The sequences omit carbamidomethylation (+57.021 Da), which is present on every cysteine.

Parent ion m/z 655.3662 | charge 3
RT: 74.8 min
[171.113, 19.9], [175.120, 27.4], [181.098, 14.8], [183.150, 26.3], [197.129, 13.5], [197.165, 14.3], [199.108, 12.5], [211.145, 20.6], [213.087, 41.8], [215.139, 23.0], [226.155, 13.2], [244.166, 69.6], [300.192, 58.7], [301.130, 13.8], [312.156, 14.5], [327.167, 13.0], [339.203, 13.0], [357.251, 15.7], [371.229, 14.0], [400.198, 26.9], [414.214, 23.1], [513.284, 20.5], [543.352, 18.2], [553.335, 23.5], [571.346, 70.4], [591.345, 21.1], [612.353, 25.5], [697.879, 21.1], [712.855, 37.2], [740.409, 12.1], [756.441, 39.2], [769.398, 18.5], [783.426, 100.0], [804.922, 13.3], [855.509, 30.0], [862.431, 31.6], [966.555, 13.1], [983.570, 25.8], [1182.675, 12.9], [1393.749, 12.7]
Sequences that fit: {"KIETVPDPTQVVYHLPK": "99%"}
PTMs: none; Chemical formula: C91H146N22O26; Theoretical neutral mass: 1963.0779 Da; Cleavages seen: 8 of 16; Protein match: prolycopene isomerase (CHLRE_16g651923v5, A0A2K3CSZ6)
What each peak is:
783.426	b7
571.346	b5
244.166	y2
213.087	internal PD
756.441	y6
855.509	y7
400.198	internal VYH
183.150	internal LP-CO
983.570	y8
553.335	b5-H2O
414.214	internal YHL
211.145	internal LP
513.284	internal VYHL
171.113	internal PT-CO
543.352	a5
357.251	y3
181.098	internal PT-H2O
312.156	internal VPD
371.229	b3
301.130	internal YH
197.129	internal VP
226.155	y2-H2O
327.167	internal PTQ
1393.749	y12
199.108	internal PT

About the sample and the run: Organism of origin: Chlamydomonas reinhardtii. Proteolysis: trypsin. MS/MS acquired on Orbitrap Exploris 480.